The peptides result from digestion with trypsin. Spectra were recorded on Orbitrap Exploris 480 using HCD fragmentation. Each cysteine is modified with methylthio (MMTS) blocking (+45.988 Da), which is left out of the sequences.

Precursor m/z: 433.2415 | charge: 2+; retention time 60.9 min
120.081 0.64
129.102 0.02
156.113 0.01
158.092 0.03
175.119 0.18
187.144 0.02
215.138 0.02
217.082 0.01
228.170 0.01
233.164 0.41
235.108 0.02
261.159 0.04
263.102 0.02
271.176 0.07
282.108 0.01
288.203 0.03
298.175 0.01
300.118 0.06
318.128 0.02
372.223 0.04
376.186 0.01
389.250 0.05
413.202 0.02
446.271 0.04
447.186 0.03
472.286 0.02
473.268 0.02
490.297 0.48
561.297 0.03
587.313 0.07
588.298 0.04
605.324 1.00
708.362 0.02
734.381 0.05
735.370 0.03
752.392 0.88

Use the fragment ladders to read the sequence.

Precursor m/z 433.2415, charge 2+, neutral mass 864.468 Da.

y series, read from the C-terminus, beginning at water plus a proton (19.018):
y1 175.119: +156.101 = R
y2 288.203: +113.084 = L/I
y3 389.250: +101.047 = T
y4 490.297: +101.047 = T
y5 605.324: +115.027 = D
y6 752.392: +147.068 = F
The gap from the last y ion to the whole peptide (MH+) is 113.08, which corresponds to L/I

In the b series, reading runs from the N-terminus and begins at a proton (1.007):
b2 261.159: +260.152 = perhaps F + L/I (order unknown)
b3 376.186: +115.027 = D

Match: IFDTTLR, calculated mass 864.471 Da. The mass differences alone cannot distinguish L from I.

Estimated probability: 0.98
Marked peaks: imm. F at 120.081 | y1-NH3 at 158.092 | y1 at 175.119 | int(TL-CO) at 187.144 | int(TL) at 215.138 | int(DT) at 217.082 | a2 at 233.164 | int(FD-CO) at 235.108 | b2 at 261.159 | int(FD) at 263.102 | y2-NH3 at 271.176 | y2 at 288.203 | int(DTT-H2O) at 300.118 | int(DTT) at 318.128 | y3-NH3 at 372.223 | b3 at 376.186 | y3 at 389.250 | y4-H2O at 472.286 | y4-NH3 at 473.268 | y4 at 490.297 | y5-H2O at 587.313 | y5-NH3 at 588.298 | y5 at 605.324 | y6-H2O at 734.381 | y6-NH3 at 735.370 | y6 at 752.392